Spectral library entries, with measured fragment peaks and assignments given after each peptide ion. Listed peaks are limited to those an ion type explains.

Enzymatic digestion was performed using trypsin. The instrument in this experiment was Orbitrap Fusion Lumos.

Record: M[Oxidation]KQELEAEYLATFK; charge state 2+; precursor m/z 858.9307
    {147.112, 100.0%} "y1"
    {212.139, 94.4%} "b2-CH4SO"
    {276.137, 82.8%} "b2"
    {1184.615, 78.7%} "y10"
    {1071.535, 75.8%} "y9"
    {466.266, 71.4%} "y4"
    {1313.662, 67.0%} "y11"
    {1441.709, 65.7%} "y12"
    {942.490, 61.9%} "y8"
    {294.181, 59.8%} "y2"
    {395.229, 53.8%} "y3"
    {404.196, 40.7%} "b3"
    {340.199, 37.8%} "b3-CH4SO"
    {579.351, 33.7%} "y5"
    {742.410, 33.3%} "y6"
Certainty: secure

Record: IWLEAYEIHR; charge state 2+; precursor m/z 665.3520
    {1030.531, 100.0%} "y8"
    {917.445, 68.2%} "y7"
    {136.075, 55.5%} "immonium Y"
    {788.408, 41.5%} "y6"
    {272.175, 37.8%} "a2"
    {300.170, 36.6%} "b2"
    {175.119, 32.2%} "y1"
    {717.368, 19.5%} "y5"
    {159.091, 15.9%} "immonium W"
    {1216.610, 10.5%} "y9"
Certainty: secure

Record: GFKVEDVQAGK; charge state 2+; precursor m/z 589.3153
    {129.102, 100.0%} "y1-H2O"
    {845.435, 53.6%} "y8"
    {746.368, 39.9%} "y7"
    {487.268, 25.1%} "y9++"
    {177.102, 16.4%} "a2"
    {275.171, 15.1%} "y3"
    {147.112, 14.5%} "y1"
    {432.260, 14.0%} "b4"
    {502.298, 13.3%} "y5"
    {204.134, 11.7%} "y2"
    {617.326, 10.9%} "y6"
    {120.080, 10.3%} "immonium F"
    {973.532, 9.9%} "y9"
    {130.086, 8.0%} "y1-NH3"
    {414.249, 7.2%} "b4-H2O"
    {403.229, 6.7%} "y4"
    {386.203, 5.5%} "y4-NH3"
    {561.302, 5.5%} "b5"
    {333.191, 5.0%} "b3"
    {676.330, 4.9%} "b6"
    {728.358, 4.2%} "y7-H2O"
    {344.145, 3.9%} "int(VED)"
    {228.134, 3.8%} "int(VQ)"
    {276.169, 3.7%} "int(FK)"
    {478.756, 3.7%} "y9-NH3++"
    {205.096, 3.1%} "b2"
Certainty: secure